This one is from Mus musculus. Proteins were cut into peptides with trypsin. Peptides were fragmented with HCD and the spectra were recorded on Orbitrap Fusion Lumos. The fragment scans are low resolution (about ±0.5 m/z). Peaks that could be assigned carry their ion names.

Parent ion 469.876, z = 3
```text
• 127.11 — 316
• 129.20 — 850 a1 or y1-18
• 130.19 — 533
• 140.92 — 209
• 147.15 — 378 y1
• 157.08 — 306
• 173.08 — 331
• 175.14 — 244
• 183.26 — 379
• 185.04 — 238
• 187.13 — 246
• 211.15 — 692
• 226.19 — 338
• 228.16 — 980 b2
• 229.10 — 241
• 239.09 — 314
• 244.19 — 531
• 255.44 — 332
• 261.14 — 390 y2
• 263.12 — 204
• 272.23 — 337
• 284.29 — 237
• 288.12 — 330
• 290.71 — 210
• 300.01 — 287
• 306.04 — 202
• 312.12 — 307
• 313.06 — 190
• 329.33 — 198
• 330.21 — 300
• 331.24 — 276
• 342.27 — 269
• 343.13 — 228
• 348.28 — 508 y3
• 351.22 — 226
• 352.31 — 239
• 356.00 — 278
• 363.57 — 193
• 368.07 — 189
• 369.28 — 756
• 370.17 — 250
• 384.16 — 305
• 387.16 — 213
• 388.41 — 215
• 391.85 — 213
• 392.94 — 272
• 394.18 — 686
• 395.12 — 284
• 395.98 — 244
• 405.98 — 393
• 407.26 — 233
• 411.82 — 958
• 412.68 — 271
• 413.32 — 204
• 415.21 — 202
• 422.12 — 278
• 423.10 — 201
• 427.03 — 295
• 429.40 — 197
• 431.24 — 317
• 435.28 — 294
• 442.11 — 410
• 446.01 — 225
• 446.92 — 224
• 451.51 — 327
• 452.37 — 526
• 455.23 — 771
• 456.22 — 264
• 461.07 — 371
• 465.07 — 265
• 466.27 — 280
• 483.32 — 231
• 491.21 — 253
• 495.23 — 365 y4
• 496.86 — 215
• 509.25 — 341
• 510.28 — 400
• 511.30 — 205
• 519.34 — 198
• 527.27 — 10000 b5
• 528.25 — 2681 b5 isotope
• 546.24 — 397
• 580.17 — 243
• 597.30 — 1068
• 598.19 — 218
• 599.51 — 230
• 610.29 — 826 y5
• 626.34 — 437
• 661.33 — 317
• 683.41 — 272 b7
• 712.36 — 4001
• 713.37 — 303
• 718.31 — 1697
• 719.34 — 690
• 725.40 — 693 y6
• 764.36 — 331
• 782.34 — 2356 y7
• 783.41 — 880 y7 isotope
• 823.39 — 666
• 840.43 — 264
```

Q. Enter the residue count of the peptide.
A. Its length is 13 residues.

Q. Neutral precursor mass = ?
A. From (m/z − 1.00728) × 3 we get 1406.606 Da.

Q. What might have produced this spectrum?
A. RAPSDVGDDM[Oxidation]SNK
Assignment confidence: 0.99

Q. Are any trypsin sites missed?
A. The sequence shows 1: after R1.

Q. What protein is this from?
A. Syndecan-4 (Sdc4, O35988), residues 116 to 128.